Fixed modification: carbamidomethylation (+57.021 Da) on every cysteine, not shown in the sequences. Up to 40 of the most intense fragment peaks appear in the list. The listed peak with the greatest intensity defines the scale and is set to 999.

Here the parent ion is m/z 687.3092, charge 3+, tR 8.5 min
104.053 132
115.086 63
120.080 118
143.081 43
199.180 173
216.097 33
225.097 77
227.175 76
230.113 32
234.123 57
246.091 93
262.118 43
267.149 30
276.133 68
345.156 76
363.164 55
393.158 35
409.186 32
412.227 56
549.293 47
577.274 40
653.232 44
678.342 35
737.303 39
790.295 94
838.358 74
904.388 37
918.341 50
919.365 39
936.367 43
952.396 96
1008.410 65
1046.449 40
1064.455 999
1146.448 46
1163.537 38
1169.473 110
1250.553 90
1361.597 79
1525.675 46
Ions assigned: 104.053 (immonium M) | 115.086 (a2) | 120.080 (immonium F) | 143.081 (b2) | 216.097 (QS internal) | 234.123 (NF-CO internal) | 246.091 (MN internal) | 262.118 (NF internal) | 276.133 (FQ internal) | 345.156 (FQS-H2O internal) | 363.164 (FQS internal) | 393.158 (MNF internal) | 409.186 (NFF internal) | 412.227 (y3) | 549.293 (y4) | 653.232 (PECEH internal) | 678.342 (y5) | 790.295 (PECEHH internal) | 838.358 (y6) | 1046.449 (y8-H2O) | 1064.455 (y8) | 1163.537 (y9) | 1250.553 (y10) | 1361.597 (y11-NH3) | 1525.675 (y12)
Candidate peptides: {"AAMNFFQSVPECEHHQK": 0.99}
Modifications: only the fixed ones; Molecular formula: C89H130N26O27S2; Error: +0.9 ppm; Matched intensity: 72%; Backbone bonds with an ion: 9 of 16; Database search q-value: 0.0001; Neutral mass: 2058.906 Da; Residues whose order the peaks leave open: M3-F5, F6-Q7, P10-E11, H15-K17

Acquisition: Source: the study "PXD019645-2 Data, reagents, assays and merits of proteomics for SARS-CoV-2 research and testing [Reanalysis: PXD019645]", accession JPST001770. The sample was digested using trypsin. Instrument for these spectra: Orbitrap Fusion Lumos.